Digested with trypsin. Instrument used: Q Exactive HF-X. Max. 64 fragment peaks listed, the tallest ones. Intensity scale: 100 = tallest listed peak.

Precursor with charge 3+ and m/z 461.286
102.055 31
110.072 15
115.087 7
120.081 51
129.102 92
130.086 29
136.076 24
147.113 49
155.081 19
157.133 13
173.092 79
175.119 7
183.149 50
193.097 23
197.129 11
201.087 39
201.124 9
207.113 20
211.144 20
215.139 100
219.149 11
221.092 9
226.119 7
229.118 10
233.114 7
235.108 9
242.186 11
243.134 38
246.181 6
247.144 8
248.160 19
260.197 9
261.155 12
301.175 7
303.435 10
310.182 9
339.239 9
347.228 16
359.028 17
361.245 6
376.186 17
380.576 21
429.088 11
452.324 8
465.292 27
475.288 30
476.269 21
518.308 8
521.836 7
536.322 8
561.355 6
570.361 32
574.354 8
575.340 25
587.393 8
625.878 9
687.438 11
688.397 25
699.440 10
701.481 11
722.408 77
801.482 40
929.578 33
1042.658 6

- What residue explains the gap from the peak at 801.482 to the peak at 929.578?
  Measured gap 128.096 versus residue mass 128.095: a match to lysine (K).

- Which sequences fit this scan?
  LEPLKLNVGGTIK - 0.99

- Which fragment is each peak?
  102.055 → imm E
129.102 → y1-H2O
130.086 → y1-NH3
147.113 → y1
201.124 → y4-NH3^2
215.139 → a2
242.186 → y2-H2O
243.134 → b2
260.197 → y2
339.239 → internal-PLK
361.245 → y3
380.576 → y11^3
452.324 → internal-PLKL
465.292 → y9^2
475.288 → y5
521.836 → y10^2
561.355 → y11-H2O^2
570.361 → y11^2
574.354 → y6
625.878 → y12-H2O^2
688.397 → y7
801.482 → y8
929.578 → y9
1042.658 → y10